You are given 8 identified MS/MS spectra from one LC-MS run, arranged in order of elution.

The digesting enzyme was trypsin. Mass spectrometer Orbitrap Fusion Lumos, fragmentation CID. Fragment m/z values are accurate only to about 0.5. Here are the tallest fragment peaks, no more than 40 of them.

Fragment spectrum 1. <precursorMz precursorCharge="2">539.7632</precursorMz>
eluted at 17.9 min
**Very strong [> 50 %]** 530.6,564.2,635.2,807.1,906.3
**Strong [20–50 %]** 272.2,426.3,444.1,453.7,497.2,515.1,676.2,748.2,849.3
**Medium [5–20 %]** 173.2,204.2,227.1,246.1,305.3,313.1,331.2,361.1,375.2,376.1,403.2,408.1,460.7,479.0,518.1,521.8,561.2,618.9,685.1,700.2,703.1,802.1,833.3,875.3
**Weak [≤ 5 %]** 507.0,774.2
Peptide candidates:
* TAVMDTVDAR (0.99)
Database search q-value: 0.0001
Annotated peaks: 807.1: y7+, 530.6: precursor-H2O++, 906.3: y8+, 453.7: y8++, 676.2: y6+, 272.2: b3+, 361.1: y3+, 833.3: b8+, 561.2: y5+, 246.1: y2+, 173.2: b2+, 403.2: b4+, 518.1: b5+, 375.2: a4+, 700.2: b7-H2O+

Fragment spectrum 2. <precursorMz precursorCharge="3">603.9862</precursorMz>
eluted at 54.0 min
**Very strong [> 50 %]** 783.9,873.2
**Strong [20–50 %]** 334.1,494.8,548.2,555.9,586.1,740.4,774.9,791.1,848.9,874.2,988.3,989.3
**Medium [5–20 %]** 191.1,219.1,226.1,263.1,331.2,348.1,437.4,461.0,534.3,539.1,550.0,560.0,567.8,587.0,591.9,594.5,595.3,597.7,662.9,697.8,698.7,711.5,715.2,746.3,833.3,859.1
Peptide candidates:
* GSVSGTQLHDILGQVGNK (0.90)
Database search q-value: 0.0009
Annotated peaks: 783.9: y15++, 740.4: y14++, 548.2: b11++, 597.7: y11++, 833.3: y16++, 715.2: y7+, 697.8: b14++, 226.1: b3-H2O+, 331.2: b4+, 550.0: y16-H2O+++

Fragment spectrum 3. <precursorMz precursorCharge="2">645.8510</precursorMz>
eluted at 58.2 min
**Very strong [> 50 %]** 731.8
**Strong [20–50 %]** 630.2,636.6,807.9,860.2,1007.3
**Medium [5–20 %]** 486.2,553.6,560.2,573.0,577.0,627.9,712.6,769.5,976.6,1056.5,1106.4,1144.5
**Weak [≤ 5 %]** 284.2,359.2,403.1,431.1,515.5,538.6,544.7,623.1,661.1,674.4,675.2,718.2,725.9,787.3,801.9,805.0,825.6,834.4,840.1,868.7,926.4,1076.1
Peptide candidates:
* IAVFETGSPLEK (0.99)
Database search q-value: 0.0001
Annotated peaks: 636.6: precursor-H2O++, 1007.3: y9+, 630.2: y6+, 860.2: y8+, 553.6: y10++, 486.2: y4+, 560.2: b5+, 573.0: y5+, 1106.4: y10+, 1144.5: b11+, 284.2: b3+, 403.1: a4+, 431.1: b4+, 718.2: b7+, 787.3: b8-H2O+, 661.1: b6+

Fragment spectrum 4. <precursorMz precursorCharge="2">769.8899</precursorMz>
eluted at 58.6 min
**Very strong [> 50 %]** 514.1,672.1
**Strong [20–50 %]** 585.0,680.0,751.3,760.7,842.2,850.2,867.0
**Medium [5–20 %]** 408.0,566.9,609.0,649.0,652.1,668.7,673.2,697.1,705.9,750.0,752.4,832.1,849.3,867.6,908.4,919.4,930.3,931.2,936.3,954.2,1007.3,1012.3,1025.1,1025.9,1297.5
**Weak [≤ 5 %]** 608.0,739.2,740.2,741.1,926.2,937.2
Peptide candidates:
* QLGC(nem)GLAVSAPGNAR (0.99)
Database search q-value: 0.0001
Annotated peaks: 672.1: y7+, 514.1: y5+, 585.0: y6+, 850.2: b8-NH3+, 842.2: y9+, 760.7: precursor-H2O++, 680.0: b6-NH3+, 867.0: b8+, 1025.1: b10+, 1007.3: b10-H2O+, 697.1: b6+, 954.2: b9+, 1297.5: y13+, 566.9: b5-NH3+, 849.3: b8-H2O+, 673.2: y7+ 13C, 1012.3: y11+, 705.9: y14++, 936.3: b9-H2O+, 750.0: b7-H2O+, 926.2: a9+

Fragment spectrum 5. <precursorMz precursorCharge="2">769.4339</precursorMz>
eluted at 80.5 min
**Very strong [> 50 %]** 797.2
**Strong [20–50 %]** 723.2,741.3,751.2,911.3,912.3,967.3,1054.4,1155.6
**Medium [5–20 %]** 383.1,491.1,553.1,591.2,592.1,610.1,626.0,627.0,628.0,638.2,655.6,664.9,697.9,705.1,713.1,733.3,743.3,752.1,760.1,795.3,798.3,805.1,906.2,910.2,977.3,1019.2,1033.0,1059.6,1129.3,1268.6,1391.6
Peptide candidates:
* IGVITSGIPYQYVK (0.99)
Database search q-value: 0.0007
Annotated peaks: 797.2: y6+, 741.3: b8+, 1155.6: y10+, 723.2: b8-H2O+, 1054.4: y9+, 967.3: y8+, 1391.6: b13+, 760.1: precursor-H2O++, 910.2: y7+, 610.1: b7-H2O+, 798.3: y6+ 13C, 553.1: b6-H2O+, 383.1: b4+, 1129.3: b11+, 1268.6: y11+

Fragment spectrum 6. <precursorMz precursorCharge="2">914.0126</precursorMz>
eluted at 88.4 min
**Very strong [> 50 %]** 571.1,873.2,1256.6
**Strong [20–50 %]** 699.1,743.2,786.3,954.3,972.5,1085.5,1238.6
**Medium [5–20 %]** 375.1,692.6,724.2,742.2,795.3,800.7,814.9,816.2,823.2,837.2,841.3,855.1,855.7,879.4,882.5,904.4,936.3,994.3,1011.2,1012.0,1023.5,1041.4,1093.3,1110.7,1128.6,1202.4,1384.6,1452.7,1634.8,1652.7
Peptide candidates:
* ILSEADILVSSQPVTVR (0.99)
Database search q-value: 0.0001
Annotated peaks: 571.1: y5+, 873.2: y8+, 1256.6: b12+, 972.5: y9+, 786.3: y7+, 1085.5: y10+, 954.3: b9+, 699.1: y6+, 1238.6: b12-H2O+, 692.6: y13++, 1041.4: b10+, 1384.6: y13+, 1452.7: b14+, 837.2: b8-H2O+, 936.3: b9-H2O+, 742.2: b7+, 375.1: y3+, 1023.5: b10-H2O+, 1652.7: b16+, 724.2: b7-H2O+, 800.7: y15++, 1128.6: b11+, 1634.8: b16-H2O+

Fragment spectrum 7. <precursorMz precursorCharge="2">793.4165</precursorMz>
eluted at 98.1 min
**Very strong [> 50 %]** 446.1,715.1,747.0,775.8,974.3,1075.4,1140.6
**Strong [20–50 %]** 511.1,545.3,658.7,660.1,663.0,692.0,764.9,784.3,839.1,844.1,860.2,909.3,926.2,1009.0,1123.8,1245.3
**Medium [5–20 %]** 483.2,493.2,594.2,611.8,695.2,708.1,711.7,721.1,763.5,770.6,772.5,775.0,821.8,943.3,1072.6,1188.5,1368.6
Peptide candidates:
* GVLAGLTNISDVC(nem)AK (0.99)
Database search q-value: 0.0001
Annotated peaks: 446.1: y3+, 1075.4: y9+, 747.0: y6+, 1140.6: b12+, 974.3: y8+, 715.1: y13++, 1245.3: y11+, 784.3: precursor-H2O++, 839.1: b9+, 660.1: y5+, 511.1: b6+, 658.7: y12++, 860.2: y7+, 545.3: y4+, 764.9: y14++, 909.3: b10-NH3+, 926.2: b10+, 708.1: b8-H2O+, 594.2: b7-H2O+, 1188.5: y10+, 1368.6: b13+, 493.2: b6-H2O+, 483.2: a6+

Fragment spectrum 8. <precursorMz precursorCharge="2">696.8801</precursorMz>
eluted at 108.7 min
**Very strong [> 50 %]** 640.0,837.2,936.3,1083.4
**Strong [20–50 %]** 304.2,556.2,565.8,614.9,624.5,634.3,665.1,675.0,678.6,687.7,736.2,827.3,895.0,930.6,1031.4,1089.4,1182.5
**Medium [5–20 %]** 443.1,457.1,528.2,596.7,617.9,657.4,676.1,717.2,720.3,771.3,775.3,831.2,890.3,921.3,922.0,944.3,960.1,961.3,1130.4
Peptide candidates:
* LPVFVTAVFDER (0.99)
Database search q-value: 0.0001
Annotated peaks: 837.2: y7+, 936.3: y8+, 640.0: y11++, 1083.4: y9+, 665.1: y5+, 1089.4: b10+, 687.7: precursor-H2O++, 556.2: b5+, 736.2: y6+, 827.3: b8+, 1182.5: y10+, 528.2: a5+, 457.1: b4+